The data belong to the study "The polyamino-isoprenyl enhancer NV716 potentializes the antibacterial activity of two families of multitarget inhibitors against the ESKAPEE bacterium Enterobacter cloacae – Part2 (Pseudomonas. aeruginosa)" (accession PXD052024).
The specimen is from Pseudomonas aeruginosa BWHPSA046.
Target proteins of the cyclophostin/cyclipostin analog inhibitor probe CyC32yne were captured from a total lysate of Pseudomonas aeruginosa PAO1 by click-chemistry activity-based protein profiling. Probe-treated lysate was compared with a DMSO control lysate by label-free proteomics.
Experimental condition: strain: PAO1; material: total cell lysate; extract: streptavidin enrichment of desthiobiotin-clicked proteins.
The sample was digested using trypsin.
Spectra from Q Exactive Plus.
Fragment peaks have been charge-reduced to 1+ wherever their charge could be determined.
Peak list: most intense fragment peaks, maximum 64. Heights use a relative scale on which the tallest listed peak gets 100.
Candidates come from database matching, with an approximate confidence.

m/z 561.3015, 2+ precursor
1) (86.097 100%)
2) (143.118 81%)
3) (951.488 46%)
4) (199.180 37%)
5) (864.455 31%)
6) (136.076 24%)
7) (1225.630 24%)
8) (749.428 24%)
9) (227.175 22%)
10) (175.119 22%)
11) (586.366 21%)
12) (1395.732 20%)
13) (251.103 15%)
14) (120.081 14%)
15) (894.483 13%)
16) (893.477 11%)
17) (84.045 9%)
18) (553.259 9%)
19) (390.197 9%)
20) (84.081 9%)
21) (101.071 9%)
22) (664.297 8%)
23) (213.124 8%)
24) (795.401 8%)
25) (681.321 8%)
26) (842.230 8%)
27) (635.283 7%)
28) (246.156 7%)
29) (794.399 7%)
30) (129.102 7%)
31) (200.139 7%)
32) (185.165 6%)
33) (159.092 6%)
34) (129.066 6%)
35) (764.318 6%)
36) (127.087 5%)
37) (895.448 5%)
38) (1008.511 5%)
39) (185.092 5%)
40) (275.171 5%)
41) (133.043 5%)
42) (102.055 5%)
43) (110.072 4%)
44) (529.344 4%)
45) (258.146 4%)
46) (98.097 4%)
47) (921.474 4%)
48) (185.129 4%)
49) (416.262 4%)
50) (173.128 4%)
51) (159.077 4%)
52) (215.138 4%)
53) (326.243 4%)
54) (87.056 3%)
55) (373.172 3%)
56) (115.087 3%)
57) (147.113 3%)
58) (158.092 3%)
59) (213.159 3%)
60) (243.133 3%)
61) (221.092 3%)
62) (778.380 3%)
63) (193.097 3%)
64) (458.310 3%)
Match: (+57.02)-LSDYGLQLR
Probability: 0.70
Could also be: something unlisted (0.30)
Assigned peaks: {"immonium Q-NH3": 84.045, "immonium L/I": 86.097, "immonium Q": 101.071, "immonium Y": 136.076, "a1": 143.118, "y1-NH3": 158.092, "y1": 175.119, "YG-CO internal": 193.097, "YG internal": 221.092, "b2": 258.146, "b3": 373.172, "y3": 416.262, "y4": 529.344, "y5": 586.366, "y6": 749.428, "y7": 864.455, "y8": 951.488}